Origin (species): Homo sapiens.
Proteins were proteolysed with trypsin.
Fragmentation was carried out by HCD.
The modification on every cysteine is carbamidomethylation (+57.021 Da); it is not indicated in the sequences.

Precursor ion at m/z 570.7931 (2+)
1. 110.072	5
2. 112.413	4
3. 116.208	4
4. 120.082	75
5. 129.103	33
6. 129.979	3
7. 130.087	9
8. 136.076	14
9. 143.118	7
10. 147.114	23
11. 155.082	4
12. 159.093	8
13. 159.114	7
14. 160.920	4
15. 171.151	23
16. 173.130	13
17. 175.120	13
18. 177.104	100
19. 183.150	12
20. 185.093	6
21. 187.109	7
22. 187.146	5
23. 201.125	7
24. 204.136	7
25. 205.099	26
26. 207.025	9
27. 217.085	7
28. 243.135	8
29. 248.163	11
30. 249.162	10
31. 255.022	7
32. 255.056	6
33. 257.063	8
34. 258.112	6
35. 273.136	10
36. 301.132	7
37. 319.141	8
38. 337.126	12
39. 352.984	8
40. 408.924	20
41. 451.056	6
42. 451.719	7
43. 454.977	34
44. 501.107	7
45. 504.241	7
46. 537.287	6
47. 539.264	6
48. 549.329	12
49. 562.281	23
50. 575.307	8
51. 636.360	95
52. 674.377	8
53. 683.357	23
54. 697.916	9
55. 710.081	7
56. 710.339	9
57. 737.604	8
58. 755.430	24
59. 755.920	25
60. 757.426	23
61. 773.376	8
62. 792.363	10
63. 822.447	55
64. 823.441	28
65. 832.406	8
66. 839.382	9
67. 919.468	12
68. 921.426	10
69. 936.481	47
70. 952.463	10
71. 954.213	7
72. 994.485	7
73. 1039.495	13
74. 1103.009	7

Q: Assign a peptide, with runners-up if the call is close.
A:
1. GFNWSSTLTK | 0.99

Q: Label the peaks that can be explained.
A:
* 147.114 = y(1)
* 248.163 = y(2)
* 549.329 = y(5)
* 636.360 = y(6)
* 822.447 = y(7)
* 936.481 = y(8)
* 205.099 = b(2)
* 319.141 = b(3)
* 994.485 = b(9)
* 129.103 = y(1)-18
* 130.087 = y(1)-17
* 919.468 = y(8)-17
* 301.132 = b(3)-18
* 177.104 = a(2)
* 562.281 = parent-17(2+)
* 120.082 = imm. F
* 159.093 = imm. W

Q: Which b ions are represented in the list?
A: b2, b3 and b9.